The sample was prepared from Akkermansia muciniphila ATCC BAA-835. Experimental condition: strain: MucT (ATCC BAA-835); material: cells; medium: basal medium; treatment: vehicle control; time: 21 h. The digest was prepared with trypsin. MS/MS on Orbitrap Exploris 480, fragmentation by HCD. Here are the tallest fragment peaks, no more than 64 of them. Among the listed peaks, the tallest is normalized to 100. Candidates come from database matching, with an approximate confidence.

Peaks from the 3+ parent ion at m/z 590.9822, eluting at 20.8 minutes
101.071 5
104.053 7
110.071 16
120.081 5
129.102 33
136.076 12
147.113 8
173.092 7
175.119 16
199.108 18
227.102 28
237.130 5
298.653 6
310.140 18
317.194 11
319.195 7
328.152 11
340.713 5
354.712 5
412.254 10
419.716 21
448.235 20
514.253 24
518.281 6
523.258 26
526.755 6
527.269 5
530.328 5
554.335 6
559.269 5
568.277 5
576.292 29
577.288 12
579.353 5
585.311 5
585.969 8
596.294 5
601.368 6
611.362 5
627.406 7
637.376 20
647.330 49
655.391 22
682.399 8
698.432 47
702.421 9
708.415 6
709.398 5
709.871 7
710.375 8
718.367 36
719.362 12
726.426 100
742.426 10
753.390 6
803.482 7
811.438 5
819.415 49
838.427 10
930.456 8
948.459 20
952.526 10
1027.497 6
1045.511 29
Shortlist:
  VRGALGTAPETAAQMAAR (confident, 99%)
Modified residues: none
Precursor mass error: +2.3 ppm
Explained intensity: 72%
Bond coverage: 10 of 17
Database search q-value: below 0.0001
Species: Akkermansia muciniphila
Observed mass: 1769.925 Da
Order not shown by the fragments: V1-T7
Ion assignments: immonium Q (101.071), immonium M (104.053), b2-NH3++ (120.081), internal TA (173.092), y1+ (175.119), internal PE-CO (199.108), internal PE (227.102), internal PET-H2O (310.140), y3+ (317.194), b7-H2O++ (319.195), internal PET (328.152), b8-H2O++ (354.712), y4+ (448.235), y10-H2O++ (514.253), b11-H2O++ (518.281), y10++ (523.258), y5-NH3+ (559.269), y5+ (576.292), p-NH3+++ (585.311), b7-H2O+ (637.376), y6+ (647.330), b7+ (655.391), a8+ (698.432), b8-H2O+ (708.415), b8-NH3+ (709.398), y7+ (718.367), b15-NH3++ (719.362), b8+ (726.426), y8+ (819.415), y9-H2O+ (930.456), y9+ (948.459), b10+ (952.526), y10-H2O+ (1027.497), y10+ (1045.511)